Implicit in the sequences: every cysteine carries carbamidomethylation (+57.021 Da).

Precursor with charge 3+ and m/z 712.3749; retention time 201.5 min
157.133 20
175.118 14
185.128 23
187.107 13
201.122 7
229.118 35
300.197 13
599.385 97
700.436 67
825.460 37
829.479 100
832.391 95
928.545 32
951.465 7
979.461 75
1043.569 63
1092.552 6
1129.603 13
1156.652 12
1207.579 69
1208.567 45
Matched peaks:
y1 +R: 175.12
y5: 599.39
y5 2+: 300.20
y6 +T: 700.44
y7 +E: 829.48
y8 +V: 928.55
y9 +D: 1043.57
y10 +L: 1156.65
b7: 832.39
b8 +F: 979.46
b9 +L: 1092.55
b10 +D: 1207.58
a8: 951.47
int(LD-CO): 201.12
int(LD): 229.12
Hits:
* RFLDENGFLDVETPILTR (probable)
PTMs: none; Molecular formula: C96H151N25O30; Share of listed intensity explained: 82%; Backbone bonds with an ion: 8 of 17; Protein's organism: Pseudomonas putida; Neutral mass: 2134.103 Da; Residues the ladder does not order: R1-G7, P14-T17

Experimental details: Sample origin: Pseudomonas putida KT2440. The sample: strain: PaW85 (KT2440 isogenic); material: whole cells; genotype: wild type; medium: M9 glucose + casamino acids; time: mid-log phase. Proteolysis: trypsin. These spectra were measured on LTQ Orbitrap XL.